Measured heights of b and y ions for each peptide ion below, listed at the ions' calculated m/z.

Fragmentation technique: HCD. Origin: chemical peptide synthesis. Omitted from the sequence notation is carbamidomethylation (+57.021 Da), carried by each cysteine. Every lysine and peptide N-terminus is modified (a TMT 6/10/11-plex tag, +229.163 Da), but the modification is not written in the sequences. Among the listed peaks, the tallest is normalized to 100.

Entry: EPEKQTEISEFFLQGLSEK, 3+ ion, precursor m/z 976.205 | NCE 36
359.213: 50 b1
376.276: 57 y1
445.761: 3 y6^2+
471.787: 6 b4^2+
505.318: 19 y2
535.816: 12 b5^2+
585.308: 7 b3
586.340: 6 b6^2+
592.350: 60 y3
650.861: 63 b7^2+
705.434: 23 y4
707.403: 37 b8^2+
750.919: 21 b9^2+
762.456: 91 y5
815.440: 100 b10^2+
888.975: 89 b11^2+
890.514: 53 y6
962.509: 64 b12^2+
1003.599: 37 y7
1019.051: 28 b13^2+
1070.625: 5 b5
1083.080: 18 b14^2+
1111.591: 9 b15^2+
1150.667: 24 y8
1168.133: 3 b16^2+
1171.672: 8 b6
1284.702: 16 y18^2+
1297.735: 15 y9
1300.715: 11 b7
1413.799: 5 b8
1513.810: 9 y11
1626.894: 3 y12

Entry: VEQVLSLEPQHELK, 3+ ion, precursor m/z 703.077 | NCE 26
376.276: 8 y1
378.234: 31 y4^2+
489.360: 15 y2
490.790: 100 y6^2+
618.402: 23 y3
685.408: 15 b4
745.414: 8 b11^2+
755.461: 15 y4
798.492: 8 b5
809.936: 15 b12^2+
885.524: 8 b6
980.573: 23 y6
1127.651: 38 b8

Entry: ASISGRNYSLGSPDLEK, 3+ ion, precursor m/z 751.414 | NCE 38
301.207: 30 b1
376.276: 82 y1
388.239: 17 b2
401.243: 17 b6^2+
415.745: 16 y5^2+
458.264: 9 b7^2+
459.261: 6 y6^2+
501.323: 16 b3
505.318: 29 y2
539.796: 5 b8^2+
583.312: 14 b9^2+
588.355: 12 b4
618.402: 78 y3
639.854: 8 b10^2+
645.377: 8 b5
668.365: 19 b11^2+
711.881: 22 b12^2+
733.429: 19 y4
817.920: 100 b14^2+
830.482: 54 y5
832.944: 7 y13^2+
874.462: 9 b15^2+
876.460: 7 y14^2+
917.514: 13 y6
933.002: 8 y15^2+
938.984: 25 b16^2+
974.536: 28 y7
976.518: 20 y16^2+
1087.620: 7 y8

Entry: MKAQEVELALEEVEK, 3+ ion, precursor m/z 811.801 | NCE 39
359.738: 3 b2^2+
361.211: 3 b1
376.276: 29 y1
395.257: 4 b3^2+
459.286: 12 b4^2+
505.318: 27 y2
523.807: 52 b5^2+
573.341: 30 b6^2+
604.387: 19 y3
637.863: 100 b7^2+
694.398: 43 y10^2+
718.469: 2 b2
729.923: 33 b9^2+
733.429: 16 y4
786.465: 4 b10^2+
789.506: 2 b3
850.987: 3 b11^2+
862.472: 15 y5
915.508: 2 b12^2+
917.564: 2 b4
975.556: 9 y6
1046.593: 11 y7
1145.675: 2 b6
1159.677: 2 y8
1274.718: 3 b7
1288.720: 2 y9
1387.788: 2 y10

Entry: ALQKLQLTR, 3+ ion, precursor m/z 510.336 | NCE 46
175.119: 100 y1
276.167: 12 y2
301.207: 57 b1
389.251: 13 y3
414.291: 49 b2
450.308: 90 b4^2+
494.329: 5 y6^2+
506.850: 35 b5^2+
517.309: 13 y4
542.350: 43 b3
558.359: 6 y7^2+
570.879: 22 b6^2+
614.901: 6 y8^2+
630.393: 16 y5
987.651: 5 y6
1115.710: 3 y7